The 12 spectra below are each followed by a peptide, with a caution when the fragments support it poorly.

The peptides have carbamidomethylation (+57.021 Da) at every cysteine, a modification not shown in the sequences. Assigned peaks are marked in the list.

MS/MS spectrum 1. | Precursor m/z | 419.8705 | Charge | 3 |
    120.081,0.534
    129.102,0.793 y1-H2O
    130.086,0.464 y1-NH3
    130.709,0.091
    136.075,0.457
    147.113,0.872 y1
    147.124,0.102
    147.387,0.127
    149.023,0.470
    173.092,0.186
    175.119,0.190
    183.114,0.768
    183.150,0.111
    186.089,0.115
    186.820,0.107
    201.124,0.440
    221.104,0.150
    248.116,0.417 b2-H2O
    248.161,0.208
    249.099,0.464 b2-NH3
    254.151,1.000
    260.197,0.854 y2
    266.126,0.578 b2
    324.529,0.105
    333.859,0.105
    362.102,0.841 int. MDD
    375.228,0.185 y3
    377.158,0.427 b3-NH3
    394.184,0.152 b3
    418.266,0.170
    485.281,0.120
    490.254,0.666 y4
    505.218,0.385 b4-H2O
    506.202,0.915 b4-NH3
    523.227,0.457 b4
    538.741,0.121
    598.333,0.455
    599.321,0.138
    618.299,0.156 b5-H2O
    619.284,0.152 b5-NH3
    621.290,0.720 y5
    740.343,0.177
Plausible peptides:
- QHQELMDDIK selected as M+1: 0.99
Explained intensity: 60% | Neutral mass: 1256.590 Da (M+1 peak)

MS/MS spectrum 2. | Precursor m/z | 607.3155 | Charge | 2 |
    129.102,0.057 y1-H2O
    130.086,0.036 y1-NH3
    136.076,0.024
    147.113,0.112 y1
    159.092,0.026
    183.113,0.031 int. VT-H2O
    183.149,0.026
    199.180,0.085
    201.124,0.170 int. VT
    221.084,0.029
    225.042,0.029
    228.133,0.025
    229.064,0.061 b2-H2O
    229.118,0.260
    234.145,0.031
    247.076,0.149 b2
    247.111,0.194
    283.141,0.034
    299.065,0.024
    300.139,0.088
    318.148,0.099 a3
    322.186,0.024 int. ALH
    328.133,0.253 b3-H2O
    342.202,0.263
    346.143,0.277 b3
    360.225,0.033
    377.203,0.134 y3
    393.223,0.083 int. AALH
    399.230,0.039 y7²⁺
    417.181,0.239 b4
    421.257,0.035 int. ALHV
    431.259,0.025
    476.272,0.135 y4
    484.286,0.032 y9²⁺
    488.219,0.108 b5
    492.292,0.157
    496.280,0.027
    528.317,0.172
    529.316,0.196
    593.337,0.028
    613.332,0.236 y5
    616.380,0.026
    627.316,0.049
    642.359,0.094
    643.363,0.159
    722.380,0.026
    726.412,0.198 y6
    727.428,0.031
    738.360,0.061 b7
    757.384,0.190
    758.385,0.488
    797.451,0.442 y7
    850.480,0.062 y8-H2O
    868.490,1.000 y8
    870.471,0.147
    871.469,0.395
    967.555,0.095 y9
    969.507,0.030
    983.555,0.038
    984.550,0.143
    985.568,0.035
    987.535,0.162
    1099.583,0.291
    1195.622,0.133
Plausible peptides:
- (+27.99)-MSVAALHVTEK: 0.85
- something unlisted: 0.15
Explained intensity: 50% | Neutral mass: 1212.616 Da

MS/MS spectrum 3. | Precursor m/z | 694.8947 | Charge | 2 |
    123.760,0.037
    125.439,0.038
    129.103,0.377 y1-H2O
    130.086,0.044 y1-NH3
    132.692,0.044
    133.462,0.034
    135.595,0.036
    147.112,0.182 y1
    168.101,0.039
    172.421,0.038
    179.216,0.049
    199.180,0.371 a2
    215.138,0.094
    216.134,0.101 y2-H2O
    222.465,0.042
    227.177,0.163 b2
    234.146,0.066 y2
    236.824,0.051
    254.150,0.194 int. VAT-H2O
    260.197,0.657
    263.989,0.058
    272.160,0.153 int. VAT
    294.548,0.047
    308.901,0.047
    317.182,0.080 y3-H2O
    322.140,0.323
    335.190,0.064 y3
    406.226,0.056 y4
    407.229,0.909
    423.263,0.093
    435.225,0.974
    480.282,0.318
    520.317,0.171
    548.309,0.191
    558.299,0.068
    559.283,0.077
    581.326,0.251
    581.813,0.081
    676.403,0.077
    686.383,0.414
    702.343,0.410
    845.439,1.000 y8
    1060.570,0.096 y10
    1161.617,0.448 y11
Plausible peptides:
- LITSKPQDVATSK selected as M+1: 0.99
Explained intensity: 37% | Neutral mass: 1387.775 Da (M+1 peak)

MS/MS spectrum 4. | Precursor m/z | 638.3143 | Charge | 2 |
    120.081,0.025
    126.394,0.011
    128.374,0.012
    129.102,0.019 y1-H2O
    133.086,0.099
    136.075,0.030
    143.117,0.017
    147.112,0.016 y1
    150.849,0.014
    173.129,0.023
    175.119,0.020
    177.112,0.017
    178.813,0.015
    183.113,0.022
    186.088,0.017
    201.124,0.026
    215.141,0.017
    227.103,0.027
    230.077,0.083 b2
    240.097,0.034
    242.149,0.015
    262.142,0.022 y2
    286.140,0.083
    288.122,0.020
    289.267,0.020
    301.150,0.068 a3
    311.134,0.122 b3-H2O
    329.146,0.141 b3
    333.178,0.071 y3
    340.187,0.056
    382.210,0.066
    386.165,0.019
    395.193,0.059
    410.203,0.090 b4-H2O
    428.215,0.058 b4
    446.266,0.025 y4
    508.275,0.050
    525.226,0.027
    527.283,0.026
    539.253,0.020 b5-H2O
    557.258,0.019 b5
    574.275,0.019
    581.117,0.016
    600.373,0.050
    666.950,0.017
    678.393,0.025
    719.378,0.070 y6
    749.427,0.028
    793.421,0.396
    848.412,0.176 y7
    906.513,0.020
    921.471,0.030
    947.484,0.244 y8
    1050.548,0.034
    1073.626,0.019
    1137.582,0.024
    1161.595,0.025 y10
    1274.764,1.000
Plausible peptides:
- (+43.01)-ADVVESWIADK: 0.80
- something unlisted: 0.20
Neutral mass: 1274.614 Da

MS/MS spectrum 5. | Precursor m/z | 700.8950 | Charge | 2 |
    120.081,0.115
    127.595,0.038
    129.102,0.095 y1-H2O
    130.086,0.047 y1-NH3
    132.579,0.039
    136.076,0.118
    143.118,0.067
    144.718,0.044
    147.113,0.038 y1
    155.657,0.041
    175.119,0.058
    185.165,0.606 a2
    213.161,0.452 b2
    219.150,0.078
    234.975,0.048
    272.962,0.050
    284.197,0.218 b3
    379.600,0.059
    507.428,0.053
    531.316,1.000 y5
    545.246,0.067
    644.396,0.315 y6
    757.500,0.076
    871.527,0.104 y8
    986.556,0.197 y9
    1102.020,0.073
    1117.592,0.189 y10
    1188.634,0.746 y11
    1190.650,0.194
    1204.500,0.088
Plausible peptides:
- LVAMN(+0.98)NLLPSSIK: 0.50
- LVAMN(+0.98)NILPSSIK: 0.50
The sequence fits with Ile and with Leu.
Neutral mass: 1399.775 Da

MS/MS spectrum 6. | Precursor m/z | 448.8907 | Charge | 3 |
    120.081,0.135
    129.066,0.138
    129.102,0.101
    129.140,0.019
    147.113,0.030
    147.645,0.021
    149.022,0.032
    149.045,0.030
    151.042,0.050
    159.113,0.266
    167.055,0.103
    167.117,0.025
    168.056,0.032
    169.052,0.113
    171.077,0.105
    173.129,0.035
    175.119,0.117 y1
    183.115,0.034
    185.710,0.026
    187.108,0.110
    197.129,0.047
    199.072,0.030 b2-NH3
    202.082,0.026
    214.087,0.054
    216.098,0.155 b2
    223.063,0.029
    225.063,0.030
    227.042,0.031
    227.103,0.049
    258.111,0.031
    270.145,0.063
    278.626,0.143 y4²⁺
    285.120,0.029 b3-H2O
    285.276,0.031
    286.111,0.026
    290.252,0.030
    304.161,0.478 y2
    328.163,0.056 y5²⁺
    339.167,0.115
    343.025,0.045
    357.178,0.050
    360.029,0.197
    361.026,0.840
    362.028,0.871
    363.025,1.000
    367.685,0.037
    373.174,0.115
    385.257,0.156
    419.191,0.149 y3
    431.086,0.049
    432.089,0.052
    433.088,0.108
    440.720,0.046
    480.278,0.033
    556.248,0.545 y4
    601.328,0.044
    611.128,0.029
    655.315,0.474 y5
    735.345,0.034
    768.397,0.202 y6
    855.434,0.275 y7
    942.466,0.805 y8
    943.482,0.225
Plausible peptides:
- TNSVSSLVHDER selected as M+1: 0.99
Explained intensity: 37% | Neutral mass: 1343.650 Da (M+1 peak)

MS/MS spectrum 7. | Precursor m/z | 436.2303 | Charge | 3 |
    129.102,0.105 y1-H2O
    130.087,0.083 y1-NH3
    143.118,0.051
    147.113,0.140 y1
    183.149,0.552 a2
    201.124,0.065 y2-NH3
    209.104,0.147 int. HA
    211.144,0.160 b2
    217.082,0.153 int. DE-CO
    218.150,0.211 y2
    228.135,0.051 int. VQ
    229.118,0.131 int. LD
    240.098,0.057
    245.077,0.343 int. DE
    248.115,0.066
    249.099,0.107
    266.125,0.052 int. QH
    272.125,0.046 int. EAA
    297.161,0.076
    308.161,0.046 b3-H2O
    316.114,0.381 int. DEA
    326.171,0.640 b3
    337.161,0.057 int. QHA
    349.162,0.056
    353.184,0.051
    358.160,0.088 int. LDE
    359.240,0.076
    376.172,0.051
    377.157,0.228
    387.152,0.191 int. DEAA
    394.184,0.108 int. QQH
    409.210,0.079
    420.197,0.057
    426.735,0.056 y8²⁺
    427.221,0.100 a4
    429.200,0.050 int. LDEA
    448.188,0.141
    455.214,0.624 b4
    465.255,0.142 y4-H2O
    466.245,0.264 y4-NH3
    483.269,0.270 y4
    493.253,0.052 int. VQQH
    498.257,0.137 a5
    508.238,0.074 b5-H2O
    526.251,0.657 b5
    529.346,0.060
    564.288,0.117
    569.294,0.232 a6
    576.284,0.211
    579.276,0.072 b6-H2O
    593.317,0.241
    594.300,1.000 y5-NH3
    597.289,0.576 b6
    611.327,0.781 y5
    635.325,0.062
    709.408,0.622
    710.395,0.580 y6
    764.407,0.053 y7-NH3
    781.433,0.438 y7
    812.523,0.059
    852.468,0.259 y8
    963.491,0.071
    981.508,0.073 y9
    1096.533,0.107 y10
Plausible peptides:
- PLDEAAVQQHAK: 0.99
Explained intensity: 80% | Neutral mass: 1305.669 Da

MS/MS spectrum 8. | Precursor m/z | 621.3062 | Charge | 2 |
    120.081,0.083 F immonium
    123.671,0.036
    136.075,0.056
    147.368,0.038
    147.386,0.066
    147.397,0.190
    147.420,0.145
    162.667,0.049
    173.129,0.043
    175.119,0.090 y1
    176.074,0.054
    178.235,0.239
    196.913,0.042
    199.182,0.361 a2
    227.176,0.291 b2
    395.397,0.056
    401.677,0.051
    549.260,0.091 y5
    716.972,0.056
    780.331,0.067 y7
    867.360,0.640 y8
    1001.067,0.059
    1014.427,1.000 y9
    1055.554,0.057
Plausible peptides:
- ILFSCASASER selected as M+1: 0.99
Explained intensity: 68% | Neutral mass: 1240.598 Da (M+1 peak)

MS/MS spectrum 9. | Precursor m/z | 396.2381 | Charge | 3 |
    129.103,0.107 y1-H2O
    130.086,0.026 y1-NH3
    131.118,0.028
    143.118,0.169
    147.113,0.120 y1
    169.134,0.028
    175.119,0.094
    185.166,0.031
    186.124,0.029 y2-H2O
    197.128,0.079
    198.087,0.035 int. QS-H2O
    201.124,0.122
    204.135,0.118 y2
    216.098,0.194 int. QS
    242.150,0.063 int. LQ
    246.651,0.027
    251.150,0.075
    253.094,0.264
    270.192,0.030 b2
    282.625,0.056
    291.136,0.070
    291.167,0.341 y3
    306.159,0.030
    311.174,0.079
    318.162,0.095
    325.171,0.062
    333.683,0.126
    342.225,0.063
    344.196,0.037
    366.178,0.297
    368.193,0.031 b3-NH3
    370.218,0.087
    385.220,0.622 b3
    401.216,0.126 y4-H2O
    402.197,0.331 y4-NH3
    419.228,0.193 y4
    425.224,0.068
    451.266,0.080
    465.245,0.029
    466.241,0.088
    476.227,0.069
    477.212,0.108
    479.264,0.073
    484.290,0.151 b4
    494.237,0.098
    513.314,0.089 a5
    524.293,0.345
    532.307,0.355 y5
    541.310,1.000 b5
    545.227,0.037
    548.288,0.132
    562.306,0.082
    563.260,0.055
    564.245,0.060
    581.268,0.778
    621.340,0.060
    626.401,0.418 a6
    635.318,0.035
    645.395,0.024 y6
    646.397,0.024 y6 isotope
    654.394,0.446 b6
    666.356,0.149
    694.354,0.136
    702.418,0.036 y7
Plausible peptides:
- RLDVGLLQSGK selected as M+1: 0.99
Explained intensity: 53% | Neutral mass: 1185.692 Da (M+1 peak)

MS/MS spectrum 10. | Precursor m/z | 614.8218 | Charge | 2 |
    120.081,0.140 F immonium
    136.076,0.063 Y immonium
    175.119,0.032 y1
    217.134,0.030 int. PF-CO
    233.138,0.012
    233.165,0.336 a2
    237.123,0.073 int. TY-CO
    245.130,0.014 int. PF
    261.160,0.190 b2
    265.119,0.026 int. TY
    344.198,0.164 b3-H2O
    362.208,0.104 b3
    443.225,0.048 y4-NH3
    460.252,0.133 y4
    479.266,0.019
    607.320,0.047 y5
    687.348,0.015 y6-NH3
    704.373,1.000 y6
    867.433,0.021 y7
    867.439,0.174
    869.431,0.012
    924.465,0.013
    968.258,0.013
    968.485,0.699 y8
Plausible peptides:
- FITYPFPSTR: 0.99
Explained intensity: 93% | Neutral mass: 1227.629 Da

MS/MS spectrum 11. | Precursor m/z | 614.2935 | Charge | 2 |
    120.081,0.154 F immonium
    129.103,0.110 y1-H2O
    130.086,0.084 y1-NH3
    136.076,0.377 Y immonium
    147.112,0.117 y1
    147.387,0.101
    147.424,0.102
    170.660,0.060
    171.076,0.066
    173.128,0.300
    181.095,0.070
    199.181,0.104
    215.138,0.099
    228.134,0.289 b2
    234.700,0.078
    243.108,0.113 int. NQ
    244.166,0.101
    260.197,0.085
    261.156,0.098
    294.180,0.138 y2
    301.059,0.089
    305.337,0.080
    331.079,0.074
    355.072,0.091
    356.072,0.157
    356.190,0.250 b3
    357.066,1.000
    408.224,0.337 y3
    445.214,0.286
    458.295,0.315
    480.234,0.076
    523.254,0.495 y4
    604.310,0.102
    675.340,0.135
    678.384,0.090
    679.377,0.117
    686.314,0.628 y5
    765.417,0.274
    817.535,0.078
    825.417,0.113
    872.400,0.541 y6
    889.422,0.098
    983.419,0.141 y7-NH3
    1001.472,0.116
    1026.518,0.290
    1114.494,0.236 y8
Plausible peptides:
- INQWYN(+0.98)NFK: 0.95
Explained intensity: 45% | Neutral mass: 1226.572 Da

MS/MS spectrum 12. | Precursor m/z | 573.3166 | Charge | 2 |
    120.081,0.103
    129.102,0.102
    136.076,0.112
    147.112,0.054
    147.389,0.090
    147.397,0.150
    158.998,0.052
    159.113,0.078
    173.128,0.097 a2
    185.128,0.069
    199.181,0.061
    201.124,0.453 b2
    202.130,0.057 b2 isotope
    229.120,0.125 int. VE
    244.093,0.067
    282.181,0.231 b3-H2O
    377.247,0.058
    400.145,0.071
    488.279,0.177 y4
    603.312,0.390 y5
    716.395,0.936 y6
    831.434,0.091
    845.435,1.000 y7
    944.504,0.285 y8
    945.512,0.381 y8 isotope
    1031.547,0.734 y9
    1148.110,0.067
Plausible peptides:
- LSVELDEIRA selected as M+1: 0.99
Explained intensity: 80% | Neutral mass: 1144.619 Da (M+1 peak)

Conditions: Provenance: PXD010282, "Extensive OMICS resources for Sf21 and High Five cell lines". Species in the dataset: Spodoptera frugiperda and Trichoplusia ni. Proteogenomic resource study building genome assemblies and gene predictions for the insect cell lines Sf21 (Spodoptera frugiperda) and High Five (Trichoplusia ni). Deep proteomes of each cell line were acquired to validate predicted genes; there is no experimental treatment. Proteolysis was carried out with trypsin. Fragment m/z values are singly charged equivalents where a charge could be assigned, and as recorded otherwise.